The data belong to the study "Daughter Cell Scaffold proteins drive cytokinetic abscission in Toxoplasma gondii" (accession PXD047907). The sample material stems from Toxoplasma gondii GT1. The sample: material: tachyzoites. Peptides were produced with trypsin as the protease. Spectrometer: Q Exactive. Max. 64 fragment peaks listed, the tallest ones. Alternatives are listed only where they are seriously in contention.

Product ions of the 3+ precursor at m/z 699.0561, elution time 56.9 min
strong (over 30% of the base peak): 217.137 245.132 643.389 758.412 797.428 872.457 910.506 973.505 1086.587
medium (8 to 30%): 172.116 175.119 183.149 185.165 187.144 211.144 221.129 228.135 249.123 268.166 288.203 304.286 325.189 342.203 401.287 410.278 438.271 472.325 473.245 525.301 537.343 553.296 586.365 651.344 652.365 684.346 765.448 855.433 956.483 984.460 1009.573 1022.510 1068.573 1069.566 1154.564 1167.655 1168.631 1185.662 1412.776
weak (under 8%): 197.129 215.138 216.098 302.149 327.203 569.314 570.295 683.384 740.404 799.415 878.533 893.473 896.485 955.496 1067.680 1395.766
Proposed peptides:
1) MLLDPLGGIVLTNDGNAILR 99%
Monoisotopic mass: 2094.1507 Da
Precursor mass error: -2.0 ppm
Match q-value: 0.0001
Protein: T-complex protein 1 subunit gamma (TGGT1_205440, A0A125YIY0)
Taxon: Toxoplasma gondii
Order taken from the database: M1-L2, L3-D4
Annotated peaks:
ion	m/z
y1	175.12
internal PL-CO	183.15
internal LT-CO	187.14
internal LT-H2O	197.13
internal PL	211.14
internal LT	215.14
internal TN	216.10
a2	217.14
internal LGG	228.14
b2	245.13
internal PLG	268.17
y2	288.20
internal PLGG	325.19
internal GGIV	327.20
internal LLD	342.20
y3	401.29
internal PLGGI	438.27
y4	472.33
b4	473.25
internal PLGGIV	537.34
b5	570.30
y5	586.37
y6	643.39
b6	683.38
b7	740.40
y7	758.41
b8	797.43
y8-NH3	855.43
y8	872.46
b9	910.51
y9-H2O	955.50
y9-NH3	956.48
y9	973.51
b10	1009.57
y10-H2O	1068.57
y10-NH3	1069.57
y10	1086.59
y11-H2O	1167.66
y11-NH3	1168.63
y11	1185.66
y14-NH3	1395.77
y14	1412.78